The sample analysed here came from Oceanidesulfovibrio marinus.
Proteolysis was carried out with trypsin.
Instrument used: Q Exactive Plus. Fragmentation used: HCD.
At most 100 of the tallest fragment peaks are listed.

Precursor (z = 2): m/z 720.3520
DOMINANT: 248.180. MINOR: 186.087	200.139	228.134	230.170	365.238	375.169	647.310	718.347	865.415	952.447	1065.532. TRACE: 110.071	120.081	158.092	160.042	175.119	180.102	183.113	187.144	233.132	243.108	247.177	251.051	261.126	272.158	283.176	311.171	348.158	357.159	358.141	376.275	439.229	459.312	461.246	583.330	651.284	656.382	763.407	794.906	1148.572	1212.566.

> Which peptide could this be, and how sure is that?
NLM[+15.9949]ISFAGESQAR
P(correct): 0.99

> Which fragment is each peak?
175.119 [y_1] | 461.246 [y_4] | 647.310 [y_6] | 718.347 [y_7] | 865.415 [y_8] | 952.447 [y_9] | 1065.532 [y_10] | 1212.566 [y_11] | 228.134 [b_2] | 375.169 [b_3] | 158.092 [y_1-17] | 1148.572 [y_11-64] | 311.171 [b_3-64] | 357.159 [b_3-18] | 358.141 [b_3-17] | 200.139 [a_2] | 348.158 [int. M[+15.9949]IS] | 120.081 [immonium F]

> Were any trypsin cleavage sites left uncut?
No.